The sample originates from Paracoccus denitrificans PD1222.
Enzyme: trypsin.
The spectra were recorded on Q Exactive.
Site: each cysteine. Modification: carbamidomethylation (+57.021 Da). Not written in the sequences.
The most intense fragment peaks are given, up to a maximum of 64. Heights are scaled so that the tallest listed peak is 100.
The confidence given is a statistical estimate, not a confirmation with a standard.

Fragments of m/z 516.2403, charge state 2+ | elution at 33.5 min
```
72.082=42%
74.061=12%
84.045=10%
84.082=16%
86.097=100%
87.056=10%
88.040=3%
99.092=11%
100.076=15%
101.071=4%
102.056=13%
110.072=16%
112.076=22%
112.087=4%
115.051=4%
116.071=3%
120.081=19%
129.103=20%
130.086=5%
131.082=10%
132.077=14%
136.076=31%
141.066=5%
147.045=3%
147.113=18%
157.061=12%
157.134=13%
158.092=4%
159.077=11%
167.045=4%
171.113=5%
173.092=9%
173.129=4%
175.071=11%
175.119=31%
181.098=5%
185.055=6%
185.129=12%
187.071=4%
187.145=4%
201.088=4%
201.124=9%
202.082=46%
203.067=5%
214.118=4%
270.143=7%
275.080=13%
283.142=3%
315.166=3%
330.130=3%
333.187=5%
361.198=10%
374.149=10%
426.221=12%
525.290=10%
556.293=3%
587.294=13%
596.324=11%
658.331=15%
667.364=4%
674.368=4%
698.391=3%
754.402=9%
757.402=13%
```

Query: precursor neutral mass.
Using (m/z − 1.00728) × 2, the mass is 1030.466 Da.

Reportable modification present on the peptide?
Nope.

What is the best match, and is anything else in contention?
NCVAPEWR, 99%

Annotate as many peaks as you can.
175.119  y1
361.198  y2
587.294  y4
658.331  y5
757.402  y6
275.080  b2
374.149  b3
158.092  y1-NH3
87.056  a1
72.082  immonium V
84.045  immonium E-H2O
102.056  immonium E
112.087  immonium R-NH3

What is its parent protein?
Acetyl-CoA hydrolase (Pden_4309, A1BA29), residues 453 to 460.

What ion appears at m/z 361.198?
For m/z 361.198, the assignment is y2: the last 2 residues (WR), charge 1+.